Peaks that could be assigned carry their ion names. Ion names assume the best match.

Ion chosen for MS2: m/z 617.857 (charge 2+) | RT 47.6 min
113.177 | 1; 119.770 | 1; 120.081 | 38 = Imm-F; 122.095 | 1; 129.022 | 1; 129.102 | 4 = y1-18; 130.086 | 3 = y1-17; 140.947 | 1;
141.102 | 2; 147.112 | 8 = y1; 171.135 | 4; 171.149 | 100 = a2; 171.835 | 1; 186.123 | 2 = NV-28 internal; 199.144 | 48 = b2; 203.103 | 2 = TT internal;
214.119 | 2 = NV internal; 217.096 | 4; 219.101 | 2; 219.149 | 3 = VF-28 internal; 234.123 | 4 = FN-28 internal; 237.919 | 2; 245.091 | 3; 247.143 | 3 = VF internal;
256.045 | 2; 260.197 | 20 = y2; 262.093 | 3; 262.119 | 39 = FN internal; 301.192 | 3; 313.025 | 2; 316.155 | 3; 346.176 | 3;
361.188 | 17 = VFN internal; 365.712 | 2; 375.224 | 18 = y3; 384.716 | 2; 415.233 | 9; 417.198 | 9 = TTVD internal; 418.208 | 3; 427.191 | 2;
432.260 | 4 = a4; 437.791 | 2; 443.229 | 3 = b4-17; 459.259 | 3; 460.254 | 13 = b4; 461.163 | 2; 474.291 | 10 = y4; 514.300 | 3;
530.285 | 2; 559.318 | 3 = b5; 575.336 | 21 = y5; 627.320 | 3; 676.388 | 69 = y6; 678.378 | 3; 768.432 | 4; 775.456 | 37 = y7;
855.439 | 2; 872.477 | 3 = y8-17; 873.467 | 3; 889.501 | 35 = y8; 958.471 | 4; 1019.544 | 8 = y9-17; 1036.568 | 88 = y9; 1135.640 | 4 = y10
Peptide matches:
1. VVFNVTTVDLK 99%
Molecular formula: C57H95N13O17 | Calculated monoisotopic mass: 1233.6969 Da | Backbone bonds with an ion: 10 of 10 | Source protein: Chloride intracellular channel protein 5 (CLIC5, Q9NZA1) | Protein's organism: Homo sapiens | Neutral mass: 1233.699 Da | Order not shown by the fragments: none

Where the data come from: Taxon: Homo sapiens. Note that fragmentation was by HCD.